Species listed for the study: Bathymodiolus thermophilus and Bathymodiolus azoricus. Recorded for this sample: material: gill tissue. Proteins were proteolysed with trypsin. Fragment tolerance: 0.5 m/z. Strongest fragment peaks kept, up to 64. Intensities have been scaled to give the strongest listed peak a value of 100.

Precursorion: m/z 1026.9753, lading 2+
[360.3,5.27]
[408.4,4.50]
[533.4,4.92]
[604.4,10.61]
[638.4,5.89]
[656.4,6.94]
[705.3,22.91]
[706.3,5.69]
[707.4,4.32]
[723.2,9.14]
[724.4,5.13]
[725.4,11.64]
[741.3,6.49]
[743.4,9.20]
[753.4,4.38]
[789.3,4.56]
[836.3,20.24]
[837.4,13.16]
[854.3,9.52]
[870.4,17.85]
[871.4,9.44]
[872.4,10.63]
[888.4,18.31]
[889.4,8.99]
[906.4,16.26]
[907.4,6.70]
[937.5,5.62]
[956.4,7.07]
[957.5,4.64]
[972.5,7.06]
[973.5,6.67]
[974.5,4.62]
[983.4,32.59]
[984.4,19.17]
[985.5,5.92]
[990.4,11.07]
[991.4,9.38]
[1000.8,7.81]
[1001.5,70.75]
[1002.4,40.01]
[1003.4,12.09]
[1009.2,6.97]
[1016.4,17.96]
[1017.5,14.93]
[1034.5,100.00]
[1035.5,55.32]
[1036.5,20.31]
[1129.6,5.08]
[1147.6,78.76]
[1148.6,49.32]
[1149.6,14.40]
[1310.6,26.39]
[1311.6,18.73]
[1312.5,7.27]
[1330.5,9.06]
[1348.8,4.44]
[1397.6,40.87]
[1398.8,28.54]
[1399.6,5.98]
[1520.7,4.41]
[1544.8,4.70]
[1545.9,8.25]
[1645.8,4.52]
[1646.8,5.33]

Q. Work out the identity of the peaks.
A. 533.4 y4, 604.4 y5 +A, 705.3 y6 +T, 836.3 y7 +M, 937.5 y8 +T, 1034.5 y9 +P, 1147.6 y10 +L, 1310.6 y11 +Y, 1397.6 y12 +S, 1544.8 y13 +F, 1645.8 y14 +T, 743.4 b6, 906.4 b7 +Y, 1520.7 b13, 1016.4 y9-H2O, 1129.6 y10-H2O, 888.4 b7-H2O, 1001.5 b8-H2O, 1330.5 b11-H2O, 706.3 y6 isotope, 837.4 y7 isotope, 889.4 b7-H2O isotope, 907.4 b7 isotope, 1002.4 b8-H2O isotope, 1035.5 y9 isotope, 1148.6 y10 isotope, 1311.6 y11 isotope, 1398.8 y12 isotope, 1646.8 y14 isotope

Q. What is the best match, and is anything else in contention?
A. MFETFSYLPTMTAEQTR, 0.99